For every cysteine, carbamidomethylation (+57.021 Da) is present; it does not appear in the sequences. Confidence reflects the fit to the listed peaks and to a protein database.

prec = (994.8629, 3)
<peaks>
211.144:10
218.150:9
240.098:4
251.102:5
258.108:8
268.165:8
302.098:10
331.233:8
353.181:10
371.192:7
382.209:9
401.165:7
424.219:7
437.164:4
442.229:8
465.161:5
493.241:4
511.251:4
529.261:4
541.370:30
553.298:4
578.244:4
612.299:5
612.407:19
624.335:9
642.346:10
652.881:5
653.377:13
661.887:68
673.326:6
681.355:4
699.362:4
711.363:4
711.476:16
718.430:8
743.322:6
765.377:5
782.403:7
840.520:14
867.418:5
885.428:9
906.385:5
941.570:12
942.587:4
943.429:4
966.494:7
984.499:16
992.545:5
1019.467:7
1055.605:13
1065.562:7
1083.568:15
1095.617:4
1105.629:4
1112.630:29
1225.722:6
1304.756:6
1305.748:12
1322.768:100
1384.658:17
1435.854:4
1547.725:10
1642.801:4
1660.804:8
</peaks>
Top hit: EQLASLGGEVVGEDYLPLGNTEVAPIIAK, probability 99%
Elemental formula: C133H216N32O45; Calculated monoisotopic mass: 2981.5597 Da; Share of listed intensity explained: 88%; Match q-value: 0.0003; Precursor neutral mass: 2981.567 Da; Residues whose order the peaks leave open: E1-Q2, G8-E9, G12-D14, P25-I26, A28-K29
Fragment annotation:
ion	m/z
y2 +AK	218.150
y3 +I	331.233
y5 +PI	541.370
y6 +A	612.407
y7 +V	711.476
y8 +E	840.520
y9 +T	941.570
y10 +N	1055.605
y11 +G	1112.630
y12 +L	1225.722
y13 +P	1322.768
y13++	661.887
y14 +L	1435.854
y14++	718.430
b2 +EQ	258.108
b3 +L	371.192
b4 +A	442.229
b5 +S	529.261
b6 +L	642.346
b7 +G	699.362
b9 +GE	885.428
b10 +V	984.499
b11 +V	1083.568
b14 +GED	1384.658
b15 +Y	1547.725
b16 +L	1660.804
y13-H2O	1304.756
y13-NH3	1305.748
y13-H2O++	652.881
y13-NH3++	653.377
b2-H2O	240.098
b3-H2O	353.181
b4-H2O	424.219
b5-H2O	511.251
b6-H2O	624.335
b7-H2O	681.355
b9-H2O	867.418
b10-H2O	966.494
b11-H2O	1065.562
b16-H2O	1642.801
LP internal	211.144
PLG internal	268.165
GED internal	302.098
PLGN internal	382.209
VGED internal	401.165
GEDY internal	465.161
PLGNTE internal	612.299

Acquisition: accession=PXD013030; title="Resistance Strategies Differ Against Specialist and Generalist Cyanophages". Conditions of this sample: organism: Synechococcus; treatment: cyanophage infection. Cleavage enzyme: trypsin. How were the spectra acquired? On Q Exactive, using HCD.